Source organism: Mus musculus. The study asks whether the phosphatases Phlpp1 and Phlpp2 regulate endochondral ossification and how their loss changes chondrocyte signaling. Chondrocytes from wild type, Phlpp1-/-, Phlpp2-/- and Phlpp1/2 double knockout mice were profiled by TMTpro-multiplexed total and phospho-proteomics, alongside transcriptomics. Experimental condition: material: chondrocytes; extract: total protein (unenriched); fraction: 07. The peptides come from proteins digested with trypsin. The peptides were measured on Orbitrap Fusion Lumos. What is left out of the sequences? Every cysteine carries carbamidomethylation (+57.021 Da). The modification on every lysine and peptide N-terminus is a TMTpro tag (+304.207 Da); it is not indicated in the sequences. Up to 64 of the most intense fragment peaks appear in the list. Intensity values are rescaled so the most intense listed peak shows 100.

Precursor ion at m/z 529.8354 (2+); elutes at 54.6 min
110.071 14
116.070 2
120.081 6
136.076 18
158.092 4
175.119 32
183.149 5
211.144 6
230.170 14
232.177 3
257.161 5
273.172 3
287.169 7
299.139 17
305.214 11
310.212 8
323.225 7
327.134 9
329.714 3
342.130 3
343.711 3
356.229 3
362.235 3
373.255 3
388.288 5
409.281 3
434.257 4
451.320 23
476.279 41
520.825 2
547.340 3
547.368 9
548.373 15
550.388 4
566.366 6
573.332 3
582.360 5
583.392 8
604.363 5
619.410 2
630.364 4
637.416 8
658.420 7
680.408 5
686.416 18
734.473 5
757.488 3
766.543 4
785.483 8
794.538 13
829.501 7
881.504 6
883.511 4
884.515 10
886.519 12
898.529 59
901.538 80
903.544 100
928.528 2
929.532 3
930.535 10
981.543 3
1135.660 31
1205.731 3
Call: GNPLVVR, very high
Modified residues: only the fixed ones; Theoretical neutral mass: 1057.6569 Da; Precursor mass error: -0.6 ppm; Intensity explained: 22%; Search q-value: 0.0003; Species: Mus musculus; Order taken from the database: none
Peak identities: y1-NH3+ 158.092 | y1+ 175.119 | y2-NH3+ 257.161 | tag ion 305.214 | y3-NH3+ 356.229 | b1+ 362.235 | y3+ 373.255 | b2+ 476.279 | precursor-H2O++ 520.825 | y5-NH3+ 566.366 | b3+ 573.332 | y5+ 583.392 | a4+ 658.420 | y6-NH3+ 680.408 | b4+ 686.416 | a5+ 757.488 | b5+ 785.483